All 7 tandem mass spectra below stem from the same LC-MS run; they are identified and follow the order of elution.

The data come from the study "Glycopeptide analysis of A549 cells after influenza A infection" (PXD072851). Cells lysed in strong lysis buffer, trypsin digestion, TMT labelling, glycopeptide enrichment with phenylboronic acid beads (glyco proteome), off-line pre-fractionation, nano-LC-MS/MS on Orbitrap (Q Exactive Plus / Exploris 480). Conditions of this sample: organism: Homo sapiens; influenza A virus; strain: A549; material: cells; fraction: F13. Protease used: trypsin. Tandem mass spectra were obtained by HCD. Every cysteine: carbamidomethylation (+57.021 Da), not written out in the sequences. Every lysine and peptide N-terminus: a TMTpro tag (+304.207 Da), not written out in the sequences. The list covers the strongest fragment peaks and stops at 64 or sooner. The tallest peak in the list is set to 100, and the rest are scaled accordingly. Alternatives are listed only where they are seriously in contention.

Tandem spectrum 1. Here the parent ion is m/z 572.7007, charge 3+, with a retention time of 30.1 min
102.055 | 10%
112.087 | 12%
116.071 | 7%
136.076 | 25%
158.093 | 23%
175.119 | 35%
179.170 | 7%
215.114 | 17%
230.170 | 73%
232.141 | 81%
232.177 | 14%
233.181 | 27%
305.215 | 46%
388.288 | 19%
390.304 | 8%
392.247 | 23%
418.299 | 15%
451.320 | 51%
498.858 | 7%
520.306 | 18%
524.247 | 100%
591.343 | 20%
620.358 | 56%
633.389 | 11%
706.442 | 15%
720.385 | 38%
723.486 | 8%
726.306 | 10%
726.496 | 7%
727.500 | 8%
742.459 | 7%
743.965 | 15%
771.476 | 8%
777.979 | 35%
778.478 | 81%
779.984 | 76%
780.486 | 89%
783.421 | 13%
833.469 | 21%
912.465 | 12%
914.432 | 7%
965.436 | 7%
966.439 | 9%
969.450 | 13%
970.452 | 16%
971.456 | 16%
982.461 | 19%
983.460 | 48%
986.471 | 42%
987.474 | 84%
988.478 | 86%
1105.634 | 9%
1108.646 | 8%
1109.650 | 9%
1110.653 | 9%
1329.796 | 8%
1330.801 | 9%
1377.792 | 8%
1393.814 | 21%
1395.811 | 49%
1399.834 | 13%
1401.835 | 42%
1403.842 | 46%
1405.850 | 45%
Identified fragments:
y1: 451.32
cleaved tag: 305.22
b4: 720.39
b1: 392.25
b5: 833.47
b3: 591.34
b2: 520.31
b6++: 633.39
imm(E): 102.06
y3++: 498.86
Interpretation: SQAELKK
Certainty: 0.90
Further peaks fit a co-eluting peptide: LSDYEGR, 2+, precursor 572.30. Ions: y1 175.12, y2 232.14, y4 524.25, b3 620.36, y6 726.31, b4 783.42, b5 912.47

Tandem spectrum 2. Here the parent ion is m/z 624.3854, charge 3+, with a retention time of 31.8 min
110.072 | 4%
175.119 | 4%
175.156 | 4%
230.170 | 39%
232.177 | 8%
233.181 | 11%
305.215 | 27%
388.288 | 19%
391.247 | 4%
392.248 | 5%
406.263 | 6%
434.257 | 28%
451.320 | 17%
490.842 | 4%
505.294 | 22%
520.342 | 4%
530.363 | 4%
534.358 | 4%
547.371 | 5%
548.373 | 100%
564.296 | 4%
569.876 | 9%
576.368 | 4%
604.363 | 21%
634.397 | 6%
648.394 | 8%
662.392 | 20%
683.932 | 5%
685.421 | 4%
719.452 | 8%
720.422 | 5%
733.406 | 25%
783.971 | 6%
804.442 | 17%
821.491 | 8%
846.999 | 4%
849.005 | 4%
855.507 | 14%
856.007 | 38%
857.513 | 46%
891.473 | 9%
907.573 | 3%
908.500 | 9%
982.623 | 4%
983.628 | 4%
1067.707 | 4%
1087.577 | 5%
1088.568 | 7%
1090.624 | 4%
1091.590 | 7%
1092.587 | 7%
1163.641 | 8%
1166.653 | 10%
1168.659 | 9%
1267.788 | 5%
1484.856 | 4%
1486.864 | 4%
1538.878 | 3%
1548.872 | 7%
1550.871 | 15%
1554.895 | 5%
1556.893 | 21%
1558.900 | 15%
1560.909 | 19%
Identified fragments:
y2: 548.37
b1: 434.26
cleaved tag: 305.22
b4: 733.41
b2: 505.29
b3: 604.36
b7++: 662.39
b5: 804.44
y1: 451.32
b6: 891.47
y5++: 569.88
y8++: 719.45
a1: 406.26
y6++: 634.40
int(EASK): 720.42
y6: 1267.79
y7++: 683.93
y4: 1067.71
a3: 576.37
y4++: 534.36
y2-H2O: 530.36
y3++: 490.84
int(SK): 520.34
Interpretation: EAVEASKPK
Certainty: 0.99

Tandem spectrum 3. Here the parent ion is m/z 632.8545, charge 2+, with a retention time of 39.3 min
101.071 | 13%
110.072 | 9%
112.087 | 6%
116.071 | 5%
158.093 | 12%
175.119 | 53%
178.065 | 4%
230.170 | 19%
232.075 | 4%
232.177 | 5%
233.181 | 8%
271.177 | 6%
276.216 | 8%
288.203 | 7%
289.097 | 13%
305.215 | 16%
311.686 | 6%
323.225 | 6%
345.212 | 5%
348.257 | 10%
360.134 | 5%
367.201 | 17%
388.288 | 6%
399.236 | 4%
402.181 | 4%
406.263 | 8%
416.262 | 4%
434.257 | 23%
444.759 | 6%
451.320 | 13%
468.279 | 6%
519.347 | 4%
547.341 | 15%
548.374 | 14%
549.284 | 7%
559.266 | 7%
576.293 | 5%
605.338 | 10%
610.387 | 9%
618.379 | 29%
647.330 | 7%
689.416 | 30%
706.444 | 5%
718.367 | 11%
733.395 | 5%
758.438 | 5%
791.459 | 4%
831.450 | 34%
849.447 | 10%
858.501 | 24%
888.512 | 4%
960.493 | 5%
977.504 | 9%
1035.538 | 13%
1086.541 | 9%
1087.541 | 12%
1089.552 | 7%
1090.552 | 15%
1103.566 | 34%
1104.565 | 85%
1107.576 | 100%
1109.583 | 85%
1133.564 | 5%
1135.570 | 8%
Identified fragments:
y1: 175.12
y7: 831.45
b4: 689.42
b3: 618.38
b1: 434.26
cleaved tag: 305.22
b2: 547.34
imm(Q): 101.07
y1-NH3: 158.09
y6: 718.37
b5: 849.45
b6: 977.50
a1: 406.26
y5: 647.33
y4-NH3: 559.27
y2: 288.20
y2-NH3: 271.18
imm(R-NH3): 112.09
int(ACQ): 360.13
y4: 576.29
a2: 519.35
int(CQL): 402.18
y3: 416.26
y3-NH3: 399.24
Interpretation: ELAACQLR
Certainty: 0.99

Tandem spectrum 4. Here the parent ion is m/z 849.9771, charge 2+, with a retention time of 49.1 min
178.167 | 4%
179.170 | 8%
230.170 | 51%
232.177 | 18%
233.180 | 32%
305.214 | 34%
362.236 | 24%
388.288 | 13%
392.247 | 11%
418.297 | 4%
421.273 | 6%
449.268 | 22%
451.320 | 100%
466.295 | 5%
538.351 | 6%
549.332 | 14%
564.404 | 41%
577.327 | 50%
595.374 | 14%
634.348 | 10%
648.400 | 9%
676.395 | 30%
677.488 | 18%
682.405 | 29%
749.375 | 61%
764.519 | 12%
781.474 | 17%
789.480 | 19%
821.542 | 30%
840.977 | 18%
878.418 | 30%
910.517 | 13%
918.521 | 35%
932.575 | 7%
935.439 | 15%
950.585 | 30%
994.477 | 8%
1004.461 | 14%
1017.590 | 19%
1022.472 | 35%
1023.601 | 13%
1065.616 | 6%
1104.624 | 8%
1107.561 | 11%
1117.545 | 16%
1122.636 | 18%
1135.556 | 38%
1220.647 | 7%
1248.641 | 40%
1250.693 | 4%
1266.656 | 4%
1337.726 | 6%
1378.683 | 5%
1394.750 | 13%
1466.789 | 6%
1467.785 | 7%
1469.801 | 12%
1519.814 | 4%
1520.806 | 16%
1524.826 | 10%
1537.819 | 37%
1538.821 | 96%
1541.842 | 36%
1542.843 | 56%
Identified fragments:
y1: 451.32
b5: 749.38
b3: 577.33
y2: 564.40
b10: 1248.64
b9: 1135.56
b8: 1022.47
cleaved tag: 305.21
b6: 878.42
y5: 821.54
y6: 950.59
b1: 362.24
b2: 449.27
y3: 677.49
parent-H2O++: 840.98
y8: 1122.64
b9-H2O: 1117.55
b7: 935.44
a3: 549.33
b8-H2O: 1004.46
y4: 764.52
a9: 1107.56
b4: 634.35
y8-H2O: 1104.62
a8: 994.48
y6-H2O: 932.58
a10: 1220.65
a2: 421.27
y10: 1337.73
y7: 1065.62
y9: 1250.69
Interpretation: GSQGDEGSLLK
Certainty: 0.99
Further peaks fit a co-eluting peptide: SGQVLEVSGSK, 2+, precursor 850.00. Ions: y2 538.35, y3 595.37, b4 676.40, y4 682.41, y5 781.47, b5 789.48, y6 910.52, b6 918.52, b7 1017.59, y7 1023.60

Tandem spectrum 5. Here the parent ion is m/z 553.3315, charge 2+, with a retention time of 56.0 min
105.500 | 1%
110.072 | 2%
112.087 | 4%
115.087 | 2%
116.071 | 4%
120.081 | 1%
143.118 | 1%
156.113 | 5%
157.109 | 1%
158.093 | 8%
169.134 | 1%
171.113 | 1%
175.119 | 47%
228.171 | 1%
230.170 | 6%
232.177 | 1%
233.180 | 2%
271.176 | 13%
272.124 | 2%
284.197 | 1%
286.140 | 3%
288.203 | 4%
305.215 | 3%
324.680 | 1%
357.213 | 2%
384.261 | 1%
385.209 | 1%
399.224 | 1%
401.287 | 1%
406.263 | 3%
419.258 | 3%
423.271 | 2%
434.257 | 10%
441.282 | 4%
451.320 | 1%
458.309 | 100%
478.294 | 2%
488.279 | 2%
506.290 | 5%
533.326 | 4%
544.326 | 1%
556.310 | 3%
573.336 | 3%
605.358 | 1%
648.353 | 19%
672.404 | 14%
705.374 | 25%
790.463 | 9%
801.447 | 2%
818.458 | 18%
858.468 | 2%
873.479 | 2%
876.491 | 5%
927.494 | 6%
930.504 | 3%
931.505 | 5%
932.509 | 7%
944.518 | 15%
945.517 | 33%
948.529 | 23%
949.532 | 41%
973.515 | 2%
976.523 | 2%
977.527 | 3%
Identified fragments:
y4: 458.31
y1: 175.12
b4: 705.37
b3: 648.35
b5: 818.46
y6: 672.40
y2-NH3: 271.18
b1: 434.26
a5: 790.46
y1-NH3: 158.09
b2: 533.33
imm(R-NH3): 112.09
y4-NH3: 441.28
y2: 288.20
int(DGL): 286.14
y5: 573.34
y5-NH3: 556.31
cleaved tag: 305.22
a1: 406.26
int(VDG): 272.12
parent-H2O++: 544.33
int(VDGL): 385.21
y3: 401.29
int(DGLL): 399.22
int(GL): 171.11
y1-H2O: 157.11
int(GLL): 284.20
y3-NH3: 384.26
int(GL-CO): 143.12
Interpretation: EVDGLLR
Certainty: 0.99

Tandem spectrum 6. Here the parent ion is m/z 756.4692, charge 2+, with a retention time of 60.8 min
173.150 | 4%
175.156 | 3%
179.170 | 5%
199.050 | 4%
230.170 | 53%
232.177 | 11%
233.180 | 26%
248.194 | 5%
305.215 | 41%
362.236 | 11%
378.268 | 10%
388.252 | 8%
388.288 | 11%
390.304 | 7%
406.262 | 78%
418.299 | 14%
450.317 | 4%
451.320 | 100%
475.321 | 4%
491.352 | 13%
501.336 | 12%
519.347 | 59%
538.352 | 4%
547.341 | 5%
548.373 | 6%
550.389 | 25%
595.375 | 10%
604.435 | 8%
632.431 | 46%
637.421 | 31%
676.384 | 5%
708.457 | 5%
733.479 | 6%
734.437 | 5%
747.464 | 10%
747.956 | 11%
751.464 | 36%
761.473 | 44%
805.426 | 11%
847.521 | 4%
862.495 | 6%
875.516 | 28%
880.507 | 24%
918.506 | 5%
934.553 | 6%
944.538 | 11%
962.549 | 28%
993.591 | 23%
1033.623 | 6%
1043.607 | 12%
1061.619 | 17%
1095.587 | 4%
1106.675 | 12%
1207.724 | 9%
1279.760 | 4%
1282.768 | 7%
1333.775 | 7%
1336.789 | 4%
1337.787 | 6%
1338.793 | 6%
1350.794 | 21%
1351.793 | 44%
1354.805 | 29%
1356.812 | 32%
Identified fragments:
y1: 451.32
b1: 406.26
b2: 519.35
b3: 632.43
b4: 761.47
cleaved tag: 305.22
y4: 751.46
y3: 637.42
b5: 875.52
b6: 962.55
y2: 550.39
y5: 880.51
y6: 993.59
b7: 1061.62
a2: 491.35
b2-H2O: 501.34
b7-H2O: 1043.61
y7: 1106.68
b6-H2O: 944.54
parent-NH3++: 747.96
a1: 378.27
parent-H2O++: 747.46
a3: 604.44
a6: 934.55
a4: 733.48
a7: 1033.62
y5-H2O: 862.50
y4-NH3: 734.44
a5: 847.52
Interpretation: TILENSVK
Certainty: 0.99

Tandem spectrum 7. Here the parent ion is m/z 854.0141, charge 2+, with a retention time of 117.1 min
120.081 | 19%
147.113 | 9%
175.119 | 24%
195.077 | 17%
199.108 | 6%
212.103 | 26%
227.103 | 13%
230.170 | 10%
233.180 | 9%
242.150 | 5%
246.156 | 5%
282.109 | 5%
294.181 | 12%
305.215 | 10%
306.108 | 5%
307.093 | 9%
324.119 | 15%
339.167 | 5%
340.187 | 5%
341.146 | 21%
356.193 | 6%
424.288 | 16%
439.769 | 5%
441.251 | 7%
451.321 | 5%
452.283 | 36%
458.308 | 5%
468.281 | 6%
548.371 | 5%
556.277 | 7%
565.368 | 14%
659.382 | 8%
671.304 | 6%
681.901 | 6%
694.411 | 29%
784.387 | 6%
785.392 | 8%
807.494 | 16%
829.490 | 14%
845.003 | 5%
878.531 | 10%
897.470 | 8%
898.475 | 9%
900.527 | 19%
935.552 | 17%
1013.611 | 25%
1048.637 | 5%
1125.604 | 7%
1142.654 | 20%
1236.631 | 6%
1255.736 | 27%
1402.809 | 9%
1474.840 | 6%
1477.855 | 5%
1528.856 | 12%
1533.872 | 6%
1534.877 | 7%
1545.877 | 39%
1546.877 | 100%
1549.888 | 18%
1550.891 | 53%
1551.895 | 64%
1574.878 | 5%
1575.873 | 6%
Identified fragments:
b1: 452.28
b3: 694.41
y12: 1255.74
y10: 1013.61
y1: 175.12
y11: 1142.65
y9: 900.53
imm(F): 120.08
b6: 935.55
b4: 807.49
a1: 424.29
y8: 829.49
b2: 565.37
b5: 878.53
cleaved tag: 305.22
y6: 659.38
parent-H2O++: 845.00
b7: 1048.64
y4: 458.31
y2: 246.16
int(LAG): 242.15
Interpretation: FLELAGLSNLVAR
Certainty: 0.99